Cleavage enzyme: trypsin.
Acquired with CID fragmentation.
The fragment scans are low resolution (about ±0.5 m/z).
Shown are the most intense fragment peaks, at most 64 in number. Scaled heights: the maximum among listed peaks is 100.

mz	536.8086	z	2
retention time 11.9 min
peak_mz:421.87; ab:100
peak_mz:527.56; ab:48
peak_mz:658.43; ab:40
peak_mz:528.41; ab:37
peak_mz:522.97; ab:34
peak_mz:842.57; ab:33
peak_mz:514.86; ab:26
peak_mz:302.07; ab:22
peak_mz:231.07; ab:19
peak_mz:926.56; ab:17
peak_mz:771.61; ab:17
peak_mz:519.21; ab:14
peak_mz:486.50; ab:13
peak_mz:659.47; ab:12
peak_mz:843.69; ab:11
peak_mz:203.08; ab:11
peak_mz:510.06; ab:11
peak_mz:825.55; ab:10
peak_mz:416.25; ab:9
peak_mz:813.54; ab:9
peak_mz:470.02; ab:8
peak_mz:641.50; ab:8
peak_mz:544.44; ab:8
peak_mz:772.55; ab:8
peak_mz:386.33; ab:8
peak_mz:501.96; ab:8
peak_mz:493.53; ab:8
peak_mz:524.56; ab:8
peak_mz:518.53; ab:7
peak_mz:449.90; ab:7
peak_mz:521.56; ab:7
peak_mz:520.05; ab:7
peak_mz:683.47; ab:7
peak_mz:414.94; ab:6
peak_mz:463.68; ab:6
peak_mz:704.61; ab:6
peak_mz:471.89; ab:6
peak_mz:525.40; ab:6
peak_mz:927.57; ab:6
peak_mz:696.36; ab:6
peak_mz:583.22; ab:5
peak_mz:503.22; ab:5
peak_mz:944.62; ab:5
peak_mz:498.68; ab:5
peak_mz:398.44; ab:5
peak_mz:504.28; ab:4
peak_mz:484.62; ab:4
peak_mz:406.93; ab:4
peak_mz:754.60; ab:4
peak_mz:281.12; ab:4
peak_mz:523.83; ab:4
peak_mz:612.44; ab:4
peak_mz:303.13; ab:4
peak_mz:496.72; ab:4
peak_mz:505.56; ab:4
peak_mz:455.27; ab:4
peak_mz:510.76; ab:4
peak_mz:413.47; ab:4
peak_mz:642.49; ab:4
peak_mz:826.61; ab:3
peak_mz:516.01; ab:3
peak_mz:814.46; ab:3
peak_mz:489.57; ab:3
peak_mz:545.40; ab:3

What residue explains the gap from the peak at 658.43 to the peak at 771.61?
Delta = 113.18; match: leucine or isoleucine (L/I) (residue mass 113.08).

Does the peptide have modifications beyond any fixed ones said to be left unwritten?
None to report.

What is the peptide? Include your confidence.
TEALNQRIK
How sure: 99%

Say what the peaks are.
416.25,y_3
544.44,y_4
658.43,y_5
771.61,y_6
386.33,y_6²⁺
842.57,y_7
421.87,y_7²⁺
486.50,y_8²⁺
231.07,b_2
302.07,b_3
813.54,b_7
926.56,b_8
641.50,y_5-NH3
825.55,y_7-NH3
203.08,a_2
527.56,precursor-H2O²⁺
545.40,y_4 M+1
642.49,y_5-NH3 M+1
659.47,y_5 M+1
772.55,y_6 M+1
814.46,b_7 M+1
826.61,y_7-NH3 M+1
843.69,y_7 M+1
927.57,b_8 M+1

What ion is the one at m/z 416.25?
mz=416.25; ion=y_3; description=the last 3 residues (RIK), charge 1+